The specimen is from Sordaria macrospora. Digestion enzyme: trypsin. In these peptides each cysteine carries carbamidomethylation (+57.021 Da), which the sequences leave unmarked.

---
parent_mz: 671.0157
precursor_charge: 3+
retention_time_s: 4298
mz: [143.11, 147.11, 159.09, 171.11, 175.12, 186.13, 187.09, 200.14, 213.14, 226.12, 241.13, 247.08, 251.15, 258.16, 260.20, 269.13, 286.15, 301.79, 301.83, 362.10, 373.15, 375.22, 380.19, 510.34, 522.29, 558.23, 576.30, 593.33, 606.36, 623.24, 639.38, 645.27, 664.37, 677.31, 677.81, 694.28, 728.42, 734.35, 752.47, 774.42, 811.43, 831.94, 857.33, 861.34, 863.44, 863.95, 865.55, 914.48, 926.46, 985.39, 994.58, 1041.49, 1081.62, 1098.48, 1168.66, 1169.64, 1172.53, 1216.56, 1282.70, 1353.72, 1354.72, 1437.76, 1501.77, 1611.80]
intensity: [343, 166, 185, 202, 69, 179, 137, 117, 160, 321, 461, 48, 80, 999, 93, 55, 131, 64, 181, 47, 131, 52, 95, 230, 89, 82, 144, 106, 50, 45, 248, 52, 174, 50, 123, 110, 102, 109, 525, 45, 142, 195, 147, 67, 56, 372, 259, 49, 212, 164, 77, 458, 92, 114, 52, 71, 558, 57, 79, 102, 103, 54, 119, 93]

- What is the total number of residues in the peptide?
  17 residues long.

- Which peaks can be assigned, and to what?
    147.11 y1+
  159.09 immonium W
  258.16 a2+
  260.20 y2+
  286.15 b2+
  373.15 internal PQM(ox)
  380.19 internal LEH
  510.34 y4+
  558.23 internal PQM(ox)AN
  639.38 y5+
  752.47 y6+
  863.44 y15++
  865.55 y7+
  994.58 y8+
  1081.62 y9+
  1168.66 y10+
  1282.70 y11+
  1353.72 y12+
  1354.72 y12+ M+1
  1611.80 y14-NH3+

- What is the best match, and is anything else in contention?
  WVPQM(ox)ANSSEILEHLLK
Est. probability: 99%
Probable second peptide in the scan: AVMDDFAAFVEK (2+), giving b2+ 171.11, y3+ 375.22, y4+ 522.29, y5+ 593.33, y6+ 664.37, y7+ 811.43, y8+ 926.46, y9+ 1041.49, y10+ 1172.53